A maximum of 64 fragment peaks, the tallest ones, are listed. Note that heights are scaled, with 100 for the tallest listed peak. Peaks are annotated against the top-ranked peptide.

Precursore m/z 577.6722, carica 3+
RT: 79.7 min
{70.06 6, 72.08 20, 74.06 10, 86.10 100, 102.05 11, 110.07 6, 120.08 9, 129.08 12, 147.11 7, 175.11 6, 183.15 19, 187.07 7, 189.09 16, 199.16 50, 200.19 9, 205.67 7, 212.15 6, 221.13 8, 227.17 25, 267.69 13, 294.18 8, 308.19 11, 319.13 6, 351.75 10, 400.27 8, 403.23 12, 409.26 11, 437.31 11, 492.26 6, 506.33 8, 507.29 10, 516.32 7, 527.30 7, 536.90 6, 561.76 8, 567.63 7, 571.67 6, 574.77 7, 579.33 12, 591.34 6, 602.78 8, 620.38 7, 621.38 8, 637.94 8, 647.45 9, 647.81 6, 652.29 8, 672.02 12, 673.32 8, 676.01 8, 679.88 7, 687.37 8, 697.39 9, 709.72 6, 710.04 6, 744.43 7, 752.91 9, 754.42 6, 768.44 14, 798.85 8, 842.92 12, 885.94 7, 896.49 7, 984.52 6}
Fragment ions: [(70.06, "Imm-P"), (72.08, "Imm-V"), (74.06, "y(1)(2+)"), (86.10, "Imm-L/I"), (102.05, "Imm-E"), (120.08, "Imm-F"), (147.11, "y(1)"), (227.17, "b(2)"), (294.18, "y(2)"), (308.19, "IPP internal"), (437.31, "b(4)"), (492.26, "y(8)(2+)"), (507.29, "y(4)"), (571.67, "precursor-H2O(3+)"), (620.38, "y(5)"), (647.45, "b(6)"), (687.37, "y(12)-H2O(2+)"), (752.91, "y(13)(2+)"), (896.49, "y(7)")]
ID: IIIPPLTSEFLNVFK
Certainty: 0.99
Modifications: none
Molecular formula: C85H135N17O21
Precursor error: -4.1 ppm
Explained intensity: 40%
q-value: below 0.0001
Protein's organism: Pseudomonas putida
Measured neutral mass: 1729.995 Da
Order taken from the database: I3-P4, P5-L6, E9-F10, N12-V13

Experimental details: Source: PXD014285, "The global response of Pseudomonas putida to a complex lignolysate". Derived from Pseudomonas putida KT2440. Recorded for this sample: strain: KT2440; material: cell pellet; time: 10 hours. Proteins were proteolysed with trypsin. Acquisition was done on 6550 iFunnel Q-TOF LC/MS.